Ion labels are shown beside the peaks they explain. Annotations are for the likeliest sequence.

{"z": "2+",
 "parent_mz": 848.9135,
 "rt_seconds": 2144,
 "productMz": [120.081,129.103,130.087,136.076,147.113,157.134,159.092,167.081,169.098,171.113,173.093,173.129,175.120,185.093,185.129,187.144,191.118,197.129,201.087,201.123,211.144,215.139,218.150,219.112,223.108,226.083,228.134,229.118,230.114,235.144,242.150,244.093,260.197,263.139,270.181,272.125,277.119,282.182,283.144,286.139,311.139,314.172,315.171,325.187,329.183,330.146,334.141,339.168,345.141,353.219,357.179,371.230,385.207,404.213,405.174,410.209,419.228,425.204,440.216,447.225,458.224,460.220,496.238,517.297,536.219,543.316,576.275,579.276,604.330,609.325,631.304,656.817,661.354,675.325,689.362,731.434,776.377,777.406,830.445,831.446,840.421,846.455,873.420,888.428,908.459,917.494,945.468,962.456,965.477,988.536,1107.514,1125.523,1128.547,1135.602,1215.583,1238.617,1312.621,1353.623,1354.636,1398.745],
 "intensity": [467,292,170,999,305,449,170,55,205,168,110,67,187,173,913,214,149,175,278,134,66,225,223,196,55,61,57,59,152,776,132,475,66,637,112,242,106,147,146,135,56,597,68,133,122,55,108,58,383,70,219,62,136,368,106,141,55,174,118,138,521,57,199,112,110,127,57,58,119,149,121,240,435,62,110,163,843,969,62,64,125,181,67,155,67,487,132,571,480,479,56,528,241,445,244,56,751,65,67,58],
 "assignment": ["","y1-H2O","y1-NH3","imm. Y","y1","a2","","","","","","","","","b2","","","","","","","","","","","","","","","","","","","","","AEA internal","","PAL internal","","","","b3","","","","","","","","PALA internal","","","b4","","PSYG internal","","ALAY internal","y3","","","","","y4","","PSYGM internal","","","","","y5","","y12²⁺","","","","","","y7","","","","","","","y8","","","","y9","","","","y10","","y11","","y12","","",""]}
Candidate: LAEAPSYGMPALAYDK
Confidence: 0.99
PTMs: none
Calculated mass: 1695.8178 Da
Precursor neutral mass: 1695.812 Da

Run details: The proteins had been digested by trypsin. Spectrometer: Q Exactive.